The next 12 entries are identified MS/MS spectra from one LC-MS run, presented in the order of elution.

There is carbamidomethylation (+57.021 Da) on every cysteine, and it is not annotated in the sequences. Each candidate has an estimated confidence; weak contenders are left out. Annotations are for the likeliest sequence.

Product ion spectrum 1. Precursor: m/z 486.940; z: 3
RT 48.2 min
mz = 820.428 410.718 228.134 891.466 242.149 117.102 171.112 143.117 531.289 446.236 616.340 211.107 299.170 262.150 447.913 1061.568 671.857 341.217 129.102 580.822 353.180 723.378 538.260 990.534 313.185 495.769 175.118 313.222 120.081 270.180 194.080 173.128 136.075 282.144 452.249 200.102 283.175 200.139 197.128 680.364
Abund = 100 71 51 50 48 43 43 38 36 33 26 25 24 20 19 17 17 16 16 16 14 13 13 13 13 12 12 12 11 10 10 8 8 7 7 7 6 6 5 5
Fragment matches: y_7 = 820.428, y_7++ = 410.718, b_2 = 228.134, y_8 = 891.466, internal-AVA = 242.149, internal-AV = 171.112, internal-AV-CO = 143.117, y_10++ = 531.289, y_8++ = 446.236, y_12++ = 616.340, b_2-NH3 = 211.107, b_3 = 299.170, y_2 = 262.150, y_10 = 1061.568, y_13-NH3++ = 671.857, internal-AVAV = 341.217, y_11++ = 580.822, y_6 = 723.378, y_4 = 538.260, y_9 = 990.534, y_9++ = 495.769, y_1 = 175.118, imm(F) = 120.081, internal-VAV = 270.180, b_3-NH3 = 282.144, b_5-NH3 = 452.249, internal-QA = 200.102, internal-PGK = 283.175, a_2 = 200.139, y_13++ = 680.364
Shortlist:
  VQAVAVAPGKFESR (prob. 99%)
Chemical formula: C65H107N19O19 | Bond coverage: 11 of 13

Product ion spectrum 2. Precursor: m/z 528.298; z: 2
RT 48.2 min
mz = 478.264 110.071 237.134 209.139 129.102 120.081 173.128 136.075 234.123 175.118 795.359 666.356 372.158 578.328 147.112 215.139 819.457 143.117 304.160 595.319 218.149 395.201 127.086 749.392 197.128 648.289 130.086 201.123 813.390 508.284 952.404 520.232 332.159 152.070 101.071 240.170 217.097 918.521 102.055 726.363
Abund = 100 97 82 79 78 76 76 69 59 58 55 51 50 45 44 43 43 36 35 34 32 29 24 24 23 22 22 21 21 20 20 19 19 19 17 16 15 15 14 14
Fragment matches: y_4 = 478.264, imm(H) = 110.071, b_2 = 237.134, a_2 = 209.139, y_1-H2O = 129.102, imm(Y) = 136.075, b_5 = 578.328, y_1 = 147.112, y_7 = 819.457, y_2 = 218.149, y_1-NH3 = 130.086, y_2-NH3 = 201.123, internal-PYA = 332.159, y_8 = 918.521
Shortlist:
  HVLLDPYAK (prob. 99%)
Chemical formula: C50H78N12O13 | Bond coverage: 5 of 8
Further peaks fit a co-eluting peptide: EIM[+15.9949]ASLGYR (2+, m/z 528.26): y_1 = 175.118, y_3 = 395.201, y_4 = 508.284, y_5 = 595.319, y_6 = 666.356, y_7 = 813.390

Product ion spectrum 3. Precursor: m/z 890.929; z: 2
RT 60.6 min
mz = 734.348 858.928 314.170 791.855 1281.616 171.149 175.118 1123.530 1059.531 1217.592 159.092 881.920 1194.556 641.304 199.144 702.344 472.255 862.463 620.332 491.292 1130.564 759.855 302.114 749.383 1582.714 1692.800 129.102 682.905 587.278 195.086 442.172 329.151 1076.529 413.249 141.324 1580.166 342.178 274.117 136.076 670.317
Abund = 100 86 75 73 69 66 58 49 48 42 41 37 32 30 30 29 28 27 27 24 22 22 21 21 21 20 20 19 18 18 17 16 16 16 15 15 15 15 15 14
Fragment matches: y_12++ = 734.348, precursor-CH4SO++ = 858.928, b_3 = 314.170, y_13++ = 791.855, y_11 = 1281.616, a_2 = 171.149, y_1 = 175.118, y_9 = 1123.530, imm(W) = 159.092, precursor-H2O++ = 881.920, y_10 = 1194.556, y_11++ = 641.304, b_2 = 199.144, y_12-CH4SO++ = 702.344, y_7 = 862.463, y_5 = 620.332, y_4 = 491.292, y_13-CH4SO++ = 759.855, internal-DW = 302.114, y_6 = 749.383, y_13 = 1582.714, b_5 = 587.278, internal-WS = 274.117
Shortlist:
  VVDWSANM[+15.9949]LEESTKR (prob. 99%)
Chemical formula: C75H121N21O27S | Bond coverage: 10 of 14 | From protein: Ribonuclease (AXG93_1027s1120, A0A176W327)

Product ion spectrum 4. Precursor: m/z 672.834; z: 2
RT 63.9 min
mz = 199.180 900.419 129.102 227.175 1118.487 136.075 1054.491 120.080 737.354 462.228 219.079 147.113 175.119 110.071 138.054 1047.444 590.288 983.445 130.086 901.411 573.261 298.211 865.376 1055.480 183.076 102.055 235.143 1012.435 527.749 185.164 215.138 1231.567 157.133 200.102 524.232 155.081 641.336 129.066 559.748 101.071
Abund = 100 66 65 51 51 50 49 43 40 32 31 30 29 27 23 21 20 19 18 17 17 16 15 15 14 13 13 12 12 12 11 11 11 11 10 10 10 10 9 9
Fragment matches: a_2 = 199.180, y_8 = 900.419, y_1-H2O = 129.102, b_2 = 227.175, y_10 = 1118.487, imm(Y) = 136.075, y_10-CH4SO = 1054.491, imm(F) = 120.080, y_7 = 737.354, y_5 = 462.228, internal-AM[+15.9949] = 219.079, y_1 = 147.113, y_9 = 1047.444, y_6 = 590.288, y_1-NH3 = 130.086, y_6-NH3 = 573.261, b_3 = 298.211, y_10-CH4SO++ = 527.749, y_11 = 1231.567, y_9++ = 524.232, y_10++ = 559.748, imm(Q) = 101.071
Shortlist:
  LLAM[+15.9949]YFQGGSNK (prob. 99%)
Chemical formula: C60H93N15O18S | Bond coverage: 8 of 11

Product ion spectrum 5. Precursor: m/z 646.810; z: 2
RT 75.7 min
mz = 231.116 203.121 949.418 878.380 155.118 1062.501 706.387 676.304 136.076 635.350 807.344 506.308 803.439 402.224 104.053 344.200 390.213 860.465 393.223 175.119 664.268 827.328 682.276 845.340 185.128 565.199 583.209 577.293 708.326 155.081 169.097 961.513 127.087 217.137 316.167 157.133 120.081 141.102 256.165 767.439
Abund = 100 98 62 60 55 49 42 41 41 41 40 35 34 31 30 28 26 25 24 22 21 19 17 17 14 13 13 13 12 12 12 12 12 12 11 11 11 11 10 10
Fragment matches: b_2 = 231.116, a_2 = 203.121, y_9 = 949.418, y_8 = 878.380, y_10 = 1062.501, y_6 = 676.304, y_7 = 807.344, imm(M) = 104.053, b_3 = 344.200, y_3 = 390.213, internal-LA = 185.128, internal-MLA = 316.167, internal-LA-CO = 157.133, internal-LAA = 256.165
Shortlist:
  VMLAAMGNDWGK (prob. 99%)
Chemical formula: C56H89N15O16S2 | Bond coverage: 6 of 11 | From protein: Uncharacterized protein (AXG93_939s1130, A0A176VP60)
Further peaks fit a co-eluting peptide: ESDNHVYMTGPAEIAFR (3+, m/z 646.30): y_1 = 175.119, y_3 = 393.223, y_4 = 506.308, b_5 = 583.209, y_5 = 635.350, b_6 = 682.276, y_6 = 706.387, y_7 = 803.439, b_7 = 845.340, y_8 = 860.465, y_9 = 961.513

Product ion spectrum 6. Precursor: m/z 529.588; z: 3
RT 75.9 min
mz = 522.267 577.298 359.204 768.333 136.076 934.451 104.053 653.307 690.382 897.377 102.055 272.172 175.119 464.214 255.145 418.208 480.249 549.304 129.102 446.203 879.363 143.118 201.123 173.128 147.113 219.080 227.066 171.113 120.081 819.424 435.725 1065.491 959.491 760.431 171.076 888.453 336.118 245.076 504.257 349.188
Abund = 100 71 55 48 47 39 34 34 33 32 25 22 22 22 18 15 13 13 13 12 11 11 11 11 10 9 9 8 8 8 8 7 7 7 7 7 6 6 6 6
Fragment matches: y_4 = 522.267, b_5 = 577.298, y_3 = 359.204, y_6 = 768.333, imm(Y) = 136.076, b_8 = 934.451, imm(M) = 104.053, y_5 = 653.307, b_6 = 690.382, y_7 = 897.377, imm(E) = 102.055, y_2 = 272.172, y_1 = 175.119, b_4 = 464.214, y_2-NH3 = 255.145, a_5 = 549.304, b_4-H2O = 446.203, y_7-H2O = 879.363, internal-ED-H2O = 227.066, b_7 = 819.424, b_9 = 1065.491, internal-GYD = 336.118, internal-ED = 245.076, y_4-H2O = 504.257, b_3 = 349.188
Shortlist:
  KGYDIIEDMYSPR (prob. 99%)
Chemical formula: C70H107N17O23S | Bond coverage: 10 of 12

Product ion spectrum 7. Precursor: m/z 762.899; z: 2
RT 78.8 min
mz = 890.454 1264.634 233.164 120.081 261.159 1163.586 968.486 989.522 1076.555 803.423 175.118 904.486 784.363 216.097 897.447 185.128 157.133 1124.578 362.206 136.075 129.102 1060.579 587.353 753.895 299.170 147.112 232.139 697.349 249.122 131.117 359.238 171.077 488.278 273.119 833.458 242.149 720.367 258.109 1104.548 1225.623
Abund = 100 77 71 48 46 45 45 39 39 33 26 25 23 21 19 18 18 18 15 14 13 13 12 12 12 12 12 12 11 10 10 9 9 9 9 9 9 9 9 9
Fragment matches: y_8 = 890.454, y_12 = 1264.634, a_2 = 233.164, imm(F) = 120.081, b_2 = 261.159, y_11 = 1163.586, y_9 = 989.522, y_10 = 1076.555, y_7 = 803.423, y_1 = 175.118, internal-AL = 185.128, internal-AL-CO = 157.133, b_3 = 362.206, y_5 = 587.353, precursor-H2O++ = 753.895, y_13-H2O++ = 697.349, internal-FT = 249.122, y_3 = 359.238, y_4 = 488.278
Shortlist:
  IFTSSVSSEVEALR (prob. 99%)
Chemical formula: C66H109N17O24 | Bond coverage: 10 of 13

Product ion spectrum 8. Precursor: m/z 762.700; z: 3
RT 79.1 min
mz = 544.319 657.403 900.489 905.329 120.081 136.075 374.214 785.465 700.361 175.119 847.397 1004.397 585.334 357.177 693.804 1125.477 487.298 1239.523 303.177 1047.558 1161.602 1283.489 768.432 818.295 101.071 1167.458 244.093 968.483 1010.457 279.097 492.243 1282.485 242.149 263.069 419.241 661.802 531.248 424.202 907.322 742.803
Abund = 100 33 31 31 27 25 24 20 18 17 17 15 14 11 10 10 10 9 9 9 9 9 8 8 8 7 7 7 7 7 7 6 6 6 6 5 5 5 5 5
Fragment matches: y_5 = 544.319, y_6 = 657.403, y_8 = 900.489, imm(F) = 120.081, imm(Y) = 136.075, y_3 = 374.214, y_7 = 785.465, b_6 = 700.361, y_1 = 175.119, b_7 = 847.397, b_5 = 585.334, internal-DQI = 357.177, b_11++ = 693.804, b_9 = 1125.477, y_4 = 487.298, b_10 = 1239.523, y_2 = 303.177, y_9 = 1047.558, y_10 = 1161.602, y_7-NH3 = 768.432, imm(Q) = 101.071, internal-DQ = 244.093, b_8 = 1010.457, internal-YD = 279.097, internal-QI = 242.149, internal-DM[+15.9949] = 263.069, b_7++ = 424.202, b_12-NH3++ = 742.803
Shortlist:
  LRDSIDM[+15.9949]YDNFDQIGLAQR (prob. 99%)
Chemical formula: C97H152N28O34S | Bond coverage: 14 of 18 | From protein: Clathrin heavy chain (AXG93_2402s1260, A0A176VTJ1)

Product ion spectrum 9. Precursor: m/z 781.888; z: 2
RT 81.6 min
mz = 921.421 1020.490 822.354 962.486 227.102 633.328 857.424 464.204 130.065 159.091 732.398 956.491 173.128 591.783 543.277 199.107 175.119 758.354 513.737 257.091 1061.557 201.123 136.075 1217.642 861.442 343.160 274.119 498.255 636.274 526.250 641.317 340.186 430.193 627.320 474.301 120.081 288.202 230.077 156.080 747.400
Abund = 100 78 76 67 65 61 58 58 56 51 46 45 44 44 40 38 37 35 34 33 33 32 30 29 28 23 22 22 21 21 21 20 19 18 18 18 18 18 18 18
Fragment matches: y_7 = 921.421, y_8 = 1020.490, y_6 = 822.354, y_7-CH4SO = 857.424, imm(W) = 159.091, y_8-CH4SO = 956.491, a_2 = 173.128, b_5 = 543.277, y_1 = 175.119, y_6-CH4SO = 758.354, b_2 = 201.123, internal-LDN = 343.160, y_5 = 636.274, b_5-NH3 = 526.250, b_4 = 430.193
Shortlist:
  SLDNLVVWM[+15.9949]AENR (prob. 99%)
Chemical formula: C67H107N19O22S | Bond coverage: 7 of 12 | From protein: Uncharacterized protein (Mp_1g10200, A0AAF6ANJ5)

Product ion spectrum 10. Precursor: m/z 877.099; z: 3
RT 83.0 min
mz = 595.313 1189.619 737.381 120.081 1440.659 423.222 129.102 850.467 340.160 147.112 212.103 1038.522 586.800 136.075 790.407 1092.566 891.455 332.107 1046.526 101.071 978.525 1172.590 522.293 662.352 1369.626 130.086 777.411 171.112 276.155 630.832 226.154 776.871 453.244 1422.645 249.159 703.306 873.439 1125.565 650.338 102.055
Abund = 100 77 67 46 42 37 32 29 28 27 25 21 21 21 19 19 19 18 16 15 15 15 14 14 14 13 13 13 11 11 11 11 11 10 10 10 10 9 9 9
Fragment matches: y_10++ = 595.313, y_10 = 1189.619, y_6 = 737.381, imm(F) = 120.081, b_12 = 1440.659, y_3 = 423.222, y_1-H2O = 129.102, y_7 = 850.467, internal-PNQ = 340.160, y_1 = 147.112, internal-PN = 212.103, b_8 = 1038.522, y_10-NH3++ = 586.800, imm(Y) = 136.075, b_6 = 790.407, y_9 = 1092.566, b_7 = 891.455, internal-SED = 332.107, imm(Q) = 101.071, y_8 = 978.525, y_10-NH3 = 1172.590, y_4 = 522.293, b_5 = 662.352, b_11 = 1369.626, y_1-NH3 = 130.086, y_2 = 276.155, y_11++ = 630.832, internal-PNQI = 453.244, b_12-H2O = 1422.645, b_7-H2O = 873.439, b_9 = 1125.565, imm(E) = 102.055
Shortlist:
  KYEQLQTFSEDAPNQISQVFEK (prob. 99%)
Chemical formula: C117H177N29O40 | Bond coverage: 15 of 21 | From protein: RNA polymerase Rpb4/RPC9 core domain-containing protein (AXG93_3507s1220, A0A176VEI9)

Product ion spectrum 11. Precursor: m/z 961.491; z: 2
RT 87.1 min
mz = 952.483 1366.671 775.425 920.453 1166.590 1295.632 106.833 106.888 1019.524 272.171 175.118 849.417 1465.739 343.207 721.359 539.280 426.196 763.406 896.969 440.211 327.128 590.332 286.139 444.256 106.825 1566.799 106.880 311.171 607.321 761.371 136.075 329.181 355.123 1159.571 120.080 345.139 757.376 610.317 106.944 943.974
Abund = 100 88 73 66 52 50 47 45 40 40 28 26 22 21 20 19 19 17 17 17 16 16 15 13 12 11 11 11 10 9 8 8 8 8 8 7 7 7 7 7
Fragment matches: precursor-H2O++ = 952.483, y_13++ = 775.425, y_1 = 175.118, y_7 = 763.406, y_15++ = 896.969, y_10++ = 590.332, y_4-H2O = 444.256, b_3-H2O = 355.123, b_9 = 1159.571, imm(F) = 120.080, a_3 = 345.139
Shortlist:
  EQDLQELFRPFGSISR (prob. 90%)
Chemical formula: C85H132N24O27 | Bond coverage: 5 of 15

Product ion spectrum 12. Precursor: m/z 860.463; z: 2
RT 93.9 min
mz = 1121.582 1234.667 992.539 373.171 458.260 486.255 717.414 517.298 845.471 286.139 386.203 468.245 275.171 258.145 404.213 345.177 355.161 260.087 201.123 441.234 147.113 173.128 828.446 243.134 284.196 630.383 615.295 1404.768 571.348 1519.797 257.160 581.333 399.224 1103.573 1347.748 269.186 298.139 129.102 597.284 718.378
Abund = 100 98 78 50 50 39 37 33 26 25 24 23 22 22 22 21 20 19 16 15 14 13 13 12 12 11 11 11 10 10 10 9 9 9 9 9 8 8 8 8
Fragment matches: y_9 = 1121.582, y_10 = 1234.667, y_8 = 992.539, b_4 = 373.171, a_5 = 458.260, b_5 = 486.255, y_6 = 717.414, y_4 = 517.298, y_7 = 845.471, internal-DGL = 286.139, y_3-H2O = 386.203, b_5-H2O = 468.245, y_2 = 275.171, y_2-NH3 = 258.145, y_3 = 404.213, a_4 = 345.177, b_4-H2O = 355.161, internal-SDG = 260.087, b_2 = 201.123, y_1 = 147.113, a_2 = 173.128, y_7-NH3 = 828.446, internal-LE = 243.134, internal-GLL = 284.196, y_5 = 630.383, y_12 = 1404.768, y_13 = 1519.797, y_2-H2O = 257.160, b_6-H2O = 581.333, internal-DGLL = 399.224, y_9-H2O = 1103.573, y_11 = 1347.748, b_3-H2O = 298.139, y_1-H2O = 129.102
Shortlist:
  LSDGLLEFQSLLEQK (prob. 99%)
Chemical formula: C77H126N18O26 | Bond coverage: 13 of 14

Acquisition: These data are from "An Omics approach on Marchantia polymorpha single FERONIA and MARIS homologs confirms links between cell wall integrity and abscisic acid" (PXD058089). Species sampled: Marchantia polymorpha. Recorded for this sample: run type: fraction series; material: thallus with rhizoids; pooled conditions: Tak-1, Tak-2, Mpfer-1, Mpmri-1; extract: strong cation exchange fractionation; fraction: SCX fraction 8. The digest was prepared with trypsin. Fragmentation by HCD; spectra measured on Q Exactive Plus.